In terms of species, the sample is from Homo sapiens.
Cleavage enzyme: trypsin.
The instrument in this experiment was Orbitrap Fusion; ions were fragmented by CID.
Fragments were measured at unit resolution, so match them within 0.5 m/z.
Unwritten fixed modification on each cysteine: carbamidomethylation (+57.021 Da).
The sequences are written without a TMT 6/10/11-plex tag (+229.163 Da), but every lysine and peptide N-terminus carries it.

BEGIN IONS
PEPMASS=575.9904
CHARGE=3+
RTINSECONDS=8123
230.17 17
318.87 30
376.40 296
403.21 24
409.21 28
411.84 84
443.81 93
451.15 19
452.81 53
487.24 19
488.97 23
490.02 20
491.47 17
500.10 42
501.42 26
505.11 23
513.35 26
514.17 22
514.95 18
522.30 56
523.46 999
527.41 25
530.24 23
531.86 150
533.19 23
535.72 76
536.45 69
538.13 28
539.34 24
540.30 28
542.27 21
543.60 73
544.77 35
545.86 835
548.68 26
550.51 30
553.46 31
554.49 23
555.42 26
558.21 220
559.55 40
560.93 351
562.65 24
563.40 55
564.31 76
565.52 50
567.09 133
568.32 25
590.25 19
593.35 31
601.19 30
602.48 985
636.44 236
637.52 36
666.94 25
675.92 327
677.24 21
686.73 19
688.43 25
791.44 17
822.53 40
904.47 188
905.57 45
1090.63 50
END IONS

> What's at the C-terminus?
The residue is lysine (K).

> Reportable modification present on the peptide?
No modifications to list.

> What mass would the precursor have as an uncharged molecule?
1724.949 Da, found by subtracting 1.00728 from the m/z and multiplying the difference by 3.

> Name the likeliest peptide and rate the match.
CWAGSLWLFK, probability 99%

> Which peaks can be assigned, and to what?
376.40 = y1; 411.84 = y4^2+; 443.81 = b6-H2O^2+; 452.81 = b6^2+; 523.46 = y2; 540.30 = y7^2+; 545.86 = b7^2+; 558.21 = b2-H2O; 567.09 = y8-H2O^2+; 602.48 = b8^2+; 636.44 = y3; 637.52 = y3 M+1; 666.94 = b9-H2O^2+; 675.92 = b9^2+; 791.44 = b5; 822.53 = y4; 904.47 = b6; 905.57 = b6 M+1; 1090.63 = b7

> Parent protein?
Methylosome protein WDR77 (WDR77, Q9BQA1), residues 53 to 62.

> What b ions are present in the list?
b5, b6, b7, b8 and b9.